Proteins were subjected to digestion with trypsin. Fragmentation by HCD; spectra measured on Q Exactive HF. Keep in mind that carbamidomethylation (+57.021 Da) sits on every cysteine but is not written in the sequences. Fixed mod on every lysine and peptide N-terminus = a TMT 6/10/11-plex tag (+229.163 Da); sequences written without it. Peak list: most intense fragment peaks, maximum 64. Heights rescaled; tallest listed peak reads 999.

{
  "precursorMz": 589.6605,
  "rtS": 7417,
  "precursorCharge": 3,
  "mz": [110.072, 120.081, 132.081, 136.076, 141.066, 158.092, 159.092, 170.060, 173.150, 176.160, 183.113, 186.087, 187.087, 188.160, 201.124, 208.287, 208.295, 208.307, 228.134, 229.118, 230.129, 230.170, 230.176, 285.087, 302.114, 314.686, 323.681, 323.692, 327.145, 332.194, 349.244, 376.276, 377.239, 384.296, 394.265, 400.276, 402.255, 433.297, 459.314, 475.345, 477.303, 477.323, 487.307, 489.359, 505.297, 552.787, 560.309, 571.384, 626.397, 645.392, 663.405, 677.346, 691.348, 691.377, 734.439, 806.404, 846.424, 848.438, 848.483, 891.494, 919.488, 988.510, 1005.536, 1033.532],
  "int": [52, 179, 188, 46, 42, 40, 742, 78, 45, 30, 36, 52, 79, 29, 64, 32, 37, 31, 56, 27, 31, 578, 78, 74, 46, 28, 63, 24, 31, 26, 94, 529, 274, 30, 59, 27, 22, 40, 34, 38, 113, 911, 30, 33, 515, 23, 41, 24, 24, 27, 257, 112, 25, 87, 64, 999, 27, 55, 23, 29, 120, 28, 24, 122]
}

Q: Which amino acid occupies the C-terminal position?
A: It is lysine (K).

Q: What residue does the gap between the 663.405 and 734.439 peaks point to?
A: gap=71.034; residue=alanine (A); residue mass=71.037

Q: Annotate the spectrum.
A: 376.276 [y1], 477.323 [y2], 663.405 [y3], 734.439 [y4], 848.483 [y5], 377.239 [b1], 505.297 [b2], 691.377 [b3], 806.404 [b4], 919.488 [b5], 1033.532 [b6], 459.314 [y2-H2O], 645.392 [y3-H2O], 323.692 [y3-NH3^2+], 349.244 [a1], 477.303 [a2], 891.494 [a5], 1005.536 [a6], 158.092 [int NA-CO], 186.087 [int NA], 201.124 [int DL-CO], 228.134 [int LN], 229.118 [int DL], 302.114 [int WD], 120.081 [F immonium], 159.092 [W immonium], 230.170 [intact tag]

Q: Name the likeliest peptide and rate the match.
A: FQWDLNAWTK 99%

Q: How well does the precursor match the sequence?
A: Calculated m/z 589.6592 implies an error of +2.2 ppm.